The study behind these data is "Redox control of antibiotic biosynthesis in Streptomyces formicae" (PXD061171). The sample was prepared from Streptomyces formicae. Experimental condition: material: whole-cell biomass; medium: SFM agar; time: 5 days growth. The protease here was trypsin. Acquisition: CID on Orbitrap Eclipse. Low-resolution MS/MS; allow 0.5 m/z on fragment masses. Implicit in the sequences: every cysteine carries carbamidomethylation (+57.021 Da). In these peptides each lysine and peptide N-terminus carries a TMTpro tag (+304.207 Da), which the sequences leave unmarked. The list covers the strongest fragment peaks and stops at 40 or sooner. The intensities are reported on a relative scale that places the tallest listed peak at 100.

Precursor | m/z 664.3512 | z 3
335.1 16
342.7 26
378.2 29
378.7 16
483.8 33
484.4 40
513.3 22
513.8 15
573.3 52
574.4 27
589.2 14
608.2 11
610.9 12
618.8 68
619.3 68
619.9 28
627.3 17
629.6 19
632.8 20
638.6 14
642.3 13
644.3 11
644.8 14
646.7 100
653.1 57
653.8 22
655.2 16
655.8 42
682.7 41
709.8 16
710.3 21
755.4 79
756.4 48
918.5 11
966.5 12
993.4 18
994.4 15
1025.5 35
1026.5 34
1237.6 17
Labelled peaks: [(573.3, "y5"), (1025.5, "y9"), (513.3, "y9++"), (618.8, "y11++"), (682.7, "y13++"), (627.3, "b3"), (342.7, "b4++"), (755.4, "b5"), (378.2, "b5++"), (966.5, "b7"), (483.8, "b7++"), (589.2, "b9++"), (653.1, "b10++"), (710.3, "b11++"), (644.3, "b10-H2O++"), (756.4, "b5 isotope")]
Top hit: QGHGAPNPNQIPEATR (high)
Calculated monoisotopic mass: 1990.0305 Da | Share of listed intensity explained: 48% | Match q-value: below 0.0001 | Taxon: Streptomyces formicae | Observed mass: 1990.032 Da